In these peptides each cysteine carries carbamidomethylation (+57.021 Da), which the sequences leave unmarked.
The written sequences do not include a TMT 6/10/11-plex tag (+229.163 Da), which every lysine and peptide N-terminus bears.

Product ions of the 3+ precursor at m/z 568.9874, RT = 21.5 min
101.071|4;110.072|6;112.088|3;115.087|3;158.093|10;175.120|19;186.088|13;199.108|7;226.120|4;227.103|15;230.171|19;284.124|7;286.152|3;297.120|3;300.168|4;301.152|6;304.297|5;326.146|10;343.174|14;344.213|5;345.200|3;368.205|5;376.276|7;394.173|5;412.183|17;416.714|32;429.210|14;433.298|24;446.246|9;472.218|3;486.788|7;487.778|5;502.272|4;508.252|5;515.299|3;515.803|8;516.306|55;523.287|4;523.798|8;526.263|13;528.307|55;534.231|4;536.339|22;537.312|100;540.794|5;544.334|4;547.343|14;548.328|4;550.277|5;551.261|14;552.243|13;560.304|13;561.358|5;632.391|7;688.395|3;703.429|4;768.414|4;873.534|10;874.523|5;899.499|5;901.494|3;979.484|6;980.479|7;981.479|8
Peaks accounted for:
376.276 y1
433.298 y2
561.358 y3
632.391 y4
703.429 y5
873.534 y7
560.304 y9^2
416.714 b5^2
544.334 y3-NH3
101.071 imm. Q
112.088 imm. R-NH3
230.171 whole tag
Putative IDs:
* RAEMN[+0.9840]GLAAQGK: medium, 80%

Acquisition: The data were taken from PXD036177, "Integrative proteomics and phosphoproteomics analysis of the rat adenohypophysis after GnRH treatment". Biological source: Rattus norvegicus. The sample: material: adenohypophysis; multiplexed conditions: negative control and GnRH (gonadorelin) treated. Digestion of the proteins employed trypsin. MS2 spectra: HCD, acquired on Q Exactive HF.